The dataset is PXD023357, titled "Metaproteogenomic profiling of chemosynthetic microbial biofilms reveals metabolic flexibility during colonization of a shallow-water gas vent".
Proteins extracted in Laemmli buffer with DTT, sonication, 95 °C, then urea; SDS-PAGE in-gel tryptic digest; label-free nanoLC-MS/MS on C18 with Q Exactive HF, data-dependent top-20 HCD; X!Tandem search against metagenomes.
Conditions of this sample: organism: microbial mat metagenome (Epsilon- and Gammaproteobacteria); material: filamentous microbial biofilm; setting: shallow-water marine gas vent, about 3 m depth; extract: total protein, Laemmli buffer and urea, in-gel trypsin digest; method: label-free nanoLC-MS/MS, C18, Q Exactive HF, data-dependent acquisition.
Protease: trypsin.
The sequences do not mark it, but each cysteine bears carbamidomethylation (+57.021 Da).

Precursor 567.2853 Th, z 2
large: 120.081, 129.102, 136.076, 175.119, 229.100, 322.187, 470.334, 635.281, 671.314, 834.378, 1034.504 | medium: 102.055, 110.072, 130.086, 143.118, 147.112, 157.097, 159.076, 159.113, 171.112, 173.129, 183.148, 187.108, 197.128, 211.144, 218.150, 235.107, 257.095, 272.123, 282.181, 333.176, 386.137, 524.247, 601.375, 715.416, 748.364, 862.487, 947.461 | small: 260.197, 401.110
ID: VSLYFSDFR
Confidence in the match: 99%
Modifications: none
Calculated monoisotopic mass: 1132.5553 Da
Share of listed intensity explained: 49%
Measured neutral mass: 1132.556 Da
Order not shown by the fragments: S6-D7
Fragment assignments: 120.081 [F immonium]; 136.076 [Y immonium]; 159.113 [a2+]; 175.119 [y1+]; 187.108 [b2+]; 235.107 [internal-FS]; 282.181 [b3-H2O+]; 322.187 [y2+]; 524.247 [y4+]; 671.314 [y5+]; 834.378 [y6+]; 947.461 [y7+]; 1034.504 [y8+]